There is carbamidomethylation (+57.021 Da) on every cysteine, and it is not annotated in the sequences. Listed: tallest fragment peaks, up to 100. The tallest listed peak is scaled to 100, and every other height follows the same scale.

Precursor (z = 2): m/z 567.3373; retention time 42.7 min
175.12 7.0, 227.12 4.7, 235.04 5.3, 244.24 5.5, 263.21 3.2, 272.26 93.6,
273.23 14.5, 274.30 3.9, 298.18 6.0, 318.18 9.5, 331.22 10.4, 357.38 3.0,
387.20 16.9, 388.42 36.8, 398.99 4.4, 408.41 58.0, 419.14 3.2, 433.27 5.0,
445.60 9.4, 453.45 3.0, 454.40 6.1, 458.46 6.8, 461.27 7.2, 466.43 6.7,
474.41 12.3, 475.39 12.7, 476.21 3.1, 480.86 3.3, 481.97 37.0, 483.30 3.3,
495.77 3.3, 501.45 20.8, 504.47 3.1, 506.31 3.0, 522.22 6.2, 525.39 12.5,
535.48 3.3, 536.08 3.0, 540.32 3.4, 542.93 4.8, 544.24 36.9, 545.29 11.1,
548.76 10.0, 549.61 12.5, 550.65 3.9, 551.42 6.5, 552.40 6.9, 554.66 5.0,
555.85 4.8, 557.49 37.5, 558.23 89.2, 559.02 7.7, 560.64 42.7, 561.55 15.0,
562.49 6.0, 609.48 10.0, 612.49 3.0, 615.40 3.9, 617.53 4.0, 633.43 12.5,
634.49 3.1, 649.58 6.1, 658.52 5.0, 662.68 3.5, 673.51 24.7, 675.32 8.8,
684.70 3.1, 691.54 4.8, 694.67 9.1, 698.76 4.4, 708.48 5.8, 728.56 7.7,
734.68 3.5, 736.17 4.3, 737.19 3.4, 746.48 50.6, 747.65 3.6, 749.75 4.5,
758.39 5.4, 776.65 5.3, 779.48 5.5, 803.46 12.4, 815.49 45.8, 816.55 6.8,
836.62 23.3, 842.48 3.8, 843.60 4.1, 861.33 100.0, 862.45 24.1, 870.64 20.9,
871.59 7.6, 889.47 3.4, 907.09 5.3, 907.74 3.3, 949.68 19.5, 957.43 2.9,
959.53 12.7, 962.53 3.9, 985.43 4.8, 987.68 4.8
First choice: LALYTALGGVR (prob. 99%)
Modifications: none | Theoretical neutral mass: 1132.6604 Da | Intensity explained: 28% | Backbone bonds with an ion: 8 of 10 | Order not shown by the fragments: L1-A2, T5-A6
Annotated peaks: y2 274.30; y3 331.22; y4 388.42; y9^2+ 475.39; y5 501.45; p-H2O^2+ 558.23; b6-H2O 615.40; b6 633.43; b6 iso1 634.49; y7 673.51; b7-H2O 728.56; b7 746.48; b7 iso1 747.65; b8 803.46; y8 836.62; b9-H2O 842.48; y9 949.68; b10 959.53

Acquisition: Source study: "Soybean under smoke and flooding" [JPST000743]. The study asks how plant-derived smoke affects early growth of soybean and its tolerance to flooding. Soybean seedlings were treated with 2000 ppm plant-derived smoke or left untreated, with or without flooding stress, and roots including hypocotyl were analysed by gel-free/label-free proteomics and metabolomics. The sample: organism: Glycine max. Protein cleavage by trypsin. Analysis was carried out on LTQ Orbitrap. Fragments were measured at unit resolution, so match them within 0.5 m/z.